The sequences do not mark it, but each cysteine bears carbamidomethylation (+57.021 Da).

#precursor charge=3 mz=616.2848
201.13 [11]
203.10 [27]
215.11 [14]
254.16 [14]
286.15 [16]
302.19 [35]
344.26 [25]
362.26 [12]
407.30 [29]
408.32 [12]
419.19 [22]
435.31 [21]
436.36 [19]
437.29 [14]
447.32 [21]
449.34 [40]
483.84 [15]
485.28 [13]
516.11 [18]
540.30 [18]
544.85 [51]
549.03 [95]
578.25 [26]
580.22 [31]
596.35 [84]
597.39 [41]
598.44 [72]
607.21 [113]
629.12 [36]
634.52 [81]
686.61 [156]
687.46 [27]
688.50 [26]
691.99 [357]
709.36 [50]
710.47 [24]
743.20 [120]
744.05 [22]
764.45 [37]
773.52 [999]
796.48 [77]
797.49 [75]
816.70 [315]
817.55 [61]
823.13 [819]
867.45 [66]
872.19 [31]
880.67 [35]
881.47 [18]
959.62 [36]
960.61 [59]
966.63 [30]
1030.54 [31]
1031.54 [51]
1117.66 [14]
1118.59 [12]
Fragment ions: 203.10 -> b2 | 302.19 -> b3 | 447.32 -> b4-H2O | 549.03 -> y14³⁺ | 607.21 -> b11-H2O²⁺ or b11-NH3²⁺ | 634.52 -> y11²⁺ | 691.99 -> y12²⁺ | 773.52 -> y13²⁺ | 823.13 -> y14²⁺ | 880.67 -> y15²⁺ | 966.63 -> y8
Candidate sequences: {"SDVYDGMLYDAPDHLK(+8)": "confident"}
Formula: C75[13C]6H119N17[15N]2O28S; Share of listed intensity explained: 57%; Backbone bonds with an ion: 6 of 15; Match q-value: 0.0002; Taxon: Staphylococcus aureus; Order not fixed by the main ion series: G6-L8, Y9-K16

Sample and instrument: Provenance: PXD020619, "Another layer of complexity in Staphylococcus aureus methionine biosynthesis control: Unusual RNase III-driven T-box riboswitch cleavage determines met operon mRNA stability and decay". The sample comes from Staphylococcus aureus subsp. aureus str. Newman. Sample conditions: strain: Newman; material: cells; medium: chemically defined medium without methionine; treatment: methionine addition after methionine deprivation; dose: 10 mM methionine. Protease used: trypsin. Low-resolution MS/MS; allow 0.5 m/z on fragment masses.